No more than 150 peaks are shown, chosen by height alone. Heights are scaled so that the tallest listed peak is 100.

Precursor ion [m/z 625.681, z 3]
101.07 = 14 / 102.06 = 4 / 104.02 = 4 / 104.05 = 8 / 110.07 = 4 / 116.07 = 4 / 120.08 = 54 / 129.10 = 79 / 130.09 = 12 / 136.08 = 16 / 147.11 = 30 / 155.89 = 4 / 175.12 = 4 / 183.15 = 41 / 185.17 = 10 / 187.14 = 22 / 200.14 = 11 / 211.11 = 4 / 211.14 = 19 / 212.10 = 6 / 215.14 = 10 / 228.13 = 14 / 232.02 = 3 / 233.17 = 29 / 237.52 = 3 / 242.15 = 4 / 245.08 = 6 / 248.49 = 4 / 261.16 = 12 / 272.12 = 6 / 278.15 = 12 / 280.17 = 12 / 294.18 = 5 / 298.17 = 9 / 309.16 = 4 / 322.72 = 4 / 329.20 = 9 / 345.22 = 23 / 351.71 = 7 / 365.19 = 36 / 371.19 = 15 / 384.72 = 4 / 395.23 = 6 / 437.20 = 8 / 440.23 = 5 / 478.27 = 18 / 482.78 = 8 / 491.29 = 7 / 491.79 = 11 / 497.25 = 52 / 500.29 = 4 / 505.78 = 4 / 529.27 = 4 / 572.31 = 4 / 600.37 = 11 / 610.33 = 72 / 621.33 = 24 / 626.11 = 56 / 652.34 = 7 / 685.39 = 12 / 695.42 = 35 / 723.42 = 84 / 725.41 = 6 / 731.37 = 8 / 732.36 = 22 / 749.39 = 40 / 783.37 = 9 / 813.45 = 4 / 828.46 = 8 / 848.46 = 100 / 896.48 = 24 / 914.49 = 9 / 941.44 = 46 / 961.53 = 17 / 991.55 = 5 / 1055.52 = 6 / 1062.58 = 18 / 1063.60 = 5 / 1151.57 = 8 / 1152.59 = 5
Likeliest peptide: AKKDELQTIVQE(+14.02)LSMK (probable)
PTMs: methylation on E12
Elemental formula: C81H143N21O27S
Protein match: Chaperone protein DnaK (dnaK, P17820)
Protein's organism: Bacillus subtilis
Precursor neutral mass: 1874.021 Da
Order not shown by the fragments: A1-K2, K3-L6
Assigned peaks: 147.11 y1, 278.15 y2, 365.19 y3, 478.27 y4, 621.33 y5, 749.39 y6, 848.46 y7, 961.53 y8, 1062.58 y9, 200.14 b2, 685.39 b6, 813.45 b7, 914.49 b8, 129.10 y1-H2O, 130.09 y1-NH3, 731.37 y6-H2O, 732.36 y6-NH3, 896.48 b8-H2O, 505.78 b9-NH3²⁺, 371.19 internal ELQ, 101.07 Q immonium, 102.06 E immonium, 104.05 M immonium

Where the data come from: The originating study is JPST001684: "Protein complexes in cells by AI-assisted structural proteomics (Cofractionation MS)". The sample material stems from Bacillus subtilis subsp. subtilis str. 168. Sample conditions: strain: 168. Peptides were generated by digestion with trypsin. Measured on Q Exactive.